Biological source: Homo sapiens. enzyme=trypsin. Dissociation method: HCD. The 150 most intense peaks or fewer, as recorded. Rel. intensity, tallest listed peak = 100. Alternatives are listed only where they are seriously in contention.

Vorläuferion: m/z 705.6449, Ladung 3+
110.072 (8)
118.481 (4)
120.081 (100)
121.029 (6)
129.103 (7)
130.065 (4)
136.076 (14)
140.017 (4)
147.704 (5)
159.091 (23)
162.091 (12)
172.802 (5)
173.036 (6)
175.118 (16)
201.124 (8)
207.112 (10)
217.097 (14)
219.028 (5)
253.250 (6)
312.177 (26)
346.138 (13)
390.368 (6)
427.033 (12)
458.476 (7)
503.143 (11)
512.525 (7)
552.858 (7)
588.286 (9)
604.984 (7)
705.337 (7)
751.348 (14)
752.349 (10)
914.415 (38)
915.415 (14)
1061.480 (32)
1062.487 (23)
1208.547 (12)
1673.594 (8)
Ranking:
#1 FSEWGNNAFFYYFEHR with an M+1 precursor | high, 90%
Theoretical neutral mass: 2112.9119 Da | Source protein: Cholinesterase (BCHE, P06276) | Organism: Homo sapiens | Measured neutral mass: 2113.913 Da (M+1 peak) | Order not shown by the fragments: F1-A8, F13-E14
Labelled peaks:
175.118  y(1)
312.177  y(2)
588.286  y(4)
751.348  y(5)
914.415  y(6)
1061.480  y(7)
1208.547  y(8)
217.097  b(2)-H2O
346.138  b(3)-H2O
207.112  a(2)
110.072  H immonium
120.081  F immonium
136.076  Y immonium
159.091  W immonium
752.349  y(5) isotope
915.415  y(6) isotope
1062.487  y(7) isotope